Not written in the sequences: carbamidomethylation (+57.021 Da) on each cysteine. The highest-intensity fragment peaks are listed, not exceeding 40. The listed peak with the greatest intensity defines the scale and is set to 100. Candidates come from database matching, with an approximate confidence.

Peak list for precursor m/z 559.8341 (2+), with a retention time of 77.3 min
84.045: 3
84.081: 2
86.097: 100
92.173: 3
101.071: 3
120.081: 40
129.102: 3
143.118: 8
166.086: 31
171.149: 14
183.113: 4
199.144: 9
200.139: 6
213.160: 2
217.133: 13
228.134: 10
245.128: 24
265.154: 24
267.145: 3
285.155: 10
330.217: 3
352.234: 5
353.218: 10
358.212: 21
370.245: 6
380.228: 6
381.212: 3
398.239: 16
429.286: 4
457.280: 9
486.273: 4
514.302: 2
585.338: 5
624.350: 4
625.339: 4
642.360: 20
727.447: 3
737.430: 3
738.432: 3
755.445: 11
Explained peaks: 166.086 = y1+, 265.154 = y2+, 228.134 = b2+, 285.155 = b3+, 398.239 = b4+, 642.360 = b6+, 755.445 = b7+, 267.145 = b3-H2O+, 380.228 = b4-H2O+, 381.212 = b4-NH3+, 624.350 = b6-H2O+, 625.339 = b6-NH3+, 737.430 = b7-H2O+, 101.071 = a1+, 200.139 = a2+, 370.245 = a4+, 727.447 = a7+, 171.149 = internal VV-CO, 199.144 = internal VV, 213.160 = internal IV, 217.133 = internal PF-CO, 245.128 = internal PF, 358.212 = internal IPF, 457.280 = internal PFIV, 84.045 = imm(Q-NH3), 86.097 = imm(L/I), 120.081 = imm(F)
Top candidate: QVGIPFIVVF [high]
Mods: none
Calculated monoisotopic mass: 1117.6536 Da
Precursor error: +0.1 ppm
Backbone bonds with an ion: 7 of 9
Protein's organism: Aliivibrio salmonicida
Peptide ends: one end was not made by the enzyme
Stretches of unproven order: Q1-V2, P5-F6

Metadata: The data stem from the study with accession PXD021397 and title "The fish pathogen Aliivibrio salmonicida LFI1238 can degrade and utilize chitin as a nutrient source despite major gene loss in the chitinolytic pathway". Organism: Aliivibrio salmonicida LFI1238. Sample conditions: strain: LFI1238; medium: minimal medium with 1% beta-chitin as sole carbon source; time: mid-exponential phase. Cleaved with trypsin. Spectra from Q Exactive, fragmentation method HCD.